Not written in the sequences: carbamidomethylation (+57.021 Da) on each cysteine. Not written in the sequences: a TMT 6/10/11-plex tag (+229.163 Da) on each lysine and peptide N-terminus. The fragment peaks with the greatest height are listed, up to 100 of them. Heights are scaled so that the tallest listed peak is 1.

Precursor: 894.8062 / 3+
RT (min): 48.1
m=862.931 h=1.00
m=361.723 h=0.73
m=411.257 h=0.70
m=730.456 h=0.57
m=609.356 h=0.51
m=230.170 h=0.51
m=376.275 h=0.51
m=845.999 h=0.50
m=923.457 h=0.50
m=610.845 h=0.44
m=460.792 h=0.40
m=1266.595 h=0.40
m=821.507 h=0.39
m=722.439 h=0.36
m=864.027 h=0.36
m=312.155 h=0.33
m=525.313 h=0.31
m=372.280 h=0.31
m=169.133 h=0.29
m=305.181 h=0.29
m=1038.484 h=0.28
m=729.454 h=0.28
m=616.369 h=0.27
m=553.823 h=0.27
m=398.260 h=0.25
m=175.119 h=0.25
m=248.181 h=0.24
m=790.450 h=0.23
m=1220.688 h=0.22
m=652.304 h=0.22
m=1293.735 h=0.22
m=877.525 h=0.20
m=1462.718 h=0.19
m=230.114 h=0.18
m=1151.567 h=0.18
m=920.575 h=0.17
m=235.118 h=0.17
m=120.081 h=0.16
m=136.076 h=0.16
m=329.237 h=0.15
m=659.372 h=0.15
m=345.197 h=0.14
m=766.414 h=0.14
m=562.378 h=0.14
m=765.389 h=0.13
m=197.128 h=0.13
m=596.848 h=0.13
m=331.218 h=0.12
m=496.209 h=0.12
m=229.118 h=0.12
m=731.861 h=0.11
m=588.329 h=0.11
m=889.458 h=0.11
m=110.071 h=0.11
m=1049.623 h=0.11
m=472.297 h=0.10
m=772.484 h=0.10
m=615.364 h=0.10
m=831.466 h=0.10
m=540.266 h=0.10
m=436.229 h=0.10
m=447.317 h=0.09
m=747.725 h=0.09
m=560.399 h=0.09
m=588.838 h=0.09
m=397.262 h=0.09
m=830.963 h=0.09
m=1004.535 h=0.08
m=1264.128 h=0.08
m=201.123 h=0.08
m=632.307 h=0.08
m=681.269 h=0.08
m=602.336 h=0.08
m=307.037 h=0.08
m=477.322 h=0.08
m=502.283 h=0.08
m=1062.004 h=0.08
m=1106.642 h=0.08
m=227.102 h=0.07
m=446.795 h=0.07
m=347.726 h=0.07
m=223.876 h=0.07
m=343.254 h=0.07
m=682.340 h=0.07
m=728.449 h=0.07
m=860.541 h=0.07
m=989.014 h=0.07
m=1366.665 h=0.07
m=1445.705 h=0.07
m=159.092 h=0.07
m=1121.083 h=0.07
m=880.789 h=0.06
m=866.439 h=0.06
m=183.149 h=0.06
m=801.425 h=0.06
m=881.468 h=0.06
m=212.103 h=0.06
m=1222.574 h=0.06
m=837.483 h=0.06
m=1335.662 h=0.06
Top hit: IEHIVVEGNPVDLDGTLSEFNR, probability 0.99
Bond coverage: 19 of 21
Neutral mass: 2681.397 Da
Peak identities:
m/z 175.119: y_1 +R
m/z 436.229: y_3 +FN
m/z 652.304: y_5 +SE
m/z 765.389: y_6 +L
m/z 866.439: y_7 +T
m/z 923.457: y_8 +G
m/z 1038.484: y_9 +D
m/z 1151.567: y_10 +L
m/z 1266.595: y_11 +D
m/z 1462.718: y_13 +PV
m/z 731.861: y_13++
m/z 343.254: b_1 +I
m/z 472.297: b_2 +E
m/z 609.356: b_3 +H
m/z 305.181: b_3++
m/z 722.439: b_4 +I
m/z 361.723: b_4++
m/z 821.507: b_5 +V
m/z 411.257: b_5++
m/z 920.575: b_6 +V
m/z 460.792: b_6++
m/z 1049.623: b_7 +E
m/z 525.313: b_7++
m/z 1106.642: b_8 +G
m/z 553.823: b_8++
m/z 1220.688: b_9 +N
m/z 610.845: b_9++
m/z 659.372: b_10++ +P
m/z 766.414: b_12++ +VD
m/z 602.336: b_9-NH3++
m/z 169.133: int. PV-CO
m/z 197.128: int. PV
m/z 201.123: int. LS
m/z 212.103: int. NP
m/z 229.118: int. VE
m/z 312.155: int. PVD
m/z 540.266: int. PVDLD
m/z 110.071: immonium H
m/z 120.081: immonium F
m/z 230.170: tag ion

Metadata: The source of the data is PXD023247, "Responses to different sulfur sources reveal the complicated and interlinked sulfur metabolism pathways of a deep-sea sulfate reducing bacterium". In terms of species, the sample is from Oceanidesulfovibrio marinus. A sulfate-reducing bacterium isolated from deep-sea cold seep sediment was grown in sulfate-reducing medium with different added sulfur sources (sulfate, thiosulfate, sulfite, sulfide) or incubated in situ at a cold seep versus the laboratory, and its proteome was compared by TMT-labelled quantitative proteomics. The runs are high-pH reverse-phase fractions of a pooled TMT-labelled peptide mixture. Sample details: run type: fraction series; strain: CS1; material: cells. The peptides result from digestion with trypsin. Fragmentation: HCD; instrument: Q Exactive Plus.